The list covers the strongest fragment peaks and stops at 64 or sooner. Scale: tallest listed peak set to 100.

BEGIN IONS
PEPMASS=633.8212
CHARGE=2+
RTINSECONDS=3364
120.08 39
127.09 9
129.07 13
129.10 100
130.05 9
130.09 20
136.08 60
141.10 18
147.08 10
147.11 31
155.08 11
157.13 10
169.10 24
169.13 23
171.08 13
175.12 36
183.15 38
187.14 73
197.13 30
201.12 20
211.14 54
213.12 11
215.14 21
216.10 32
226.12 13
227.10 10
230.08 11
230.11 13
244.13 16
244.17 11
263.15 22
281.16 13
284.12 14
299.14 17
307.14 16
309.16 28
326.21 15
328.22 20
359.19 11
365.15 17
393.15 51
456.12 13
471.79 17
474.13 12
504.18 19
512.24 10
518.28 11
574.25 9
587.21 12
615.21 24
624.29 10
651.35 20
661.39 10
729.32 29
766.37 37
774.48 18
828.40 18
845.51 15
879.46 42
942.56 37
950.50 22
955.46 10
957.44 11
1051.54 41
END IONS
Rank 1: TNTALDEYIAR
Estimated confidence: firm
Mass error: +2.1 ppm
Intensity explained: 21%
Bonds covered: 6 of 10
Precursor neutral mass: 1265.628 Da
Cleavage: one end was not made by the enzyme
Annotation:
imm. Y: 136.08
y1: 175.12
b2: 216.10
b3-H2O: 299.14
y5: 651.35
y6: 766.37
y7: 879.46
y8: 950.50
y9: 1051.54

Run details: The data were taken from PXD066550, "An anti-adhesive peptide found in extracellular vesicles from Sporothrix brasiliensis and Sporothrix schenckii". The biological source of the sample is Sporothrix sp. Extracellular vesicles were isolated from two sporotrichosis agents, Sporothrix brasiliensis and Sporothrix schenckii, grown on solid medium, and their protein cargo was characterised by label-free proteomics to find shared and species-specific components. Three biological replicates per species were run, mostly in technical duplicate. EVs lyophilized, bead-lysed in 8 M urea, reduced (DTT), alkylated (iodoacetamide), trypsin-digested, stage-tip desalted; nanoLC C18 90-min gradient on Orbitrap Exploris 480, DDA with HCD. enzyme=trypsin. Fragmentation by HCD; spectra measured on Orbitrap Exploris 480.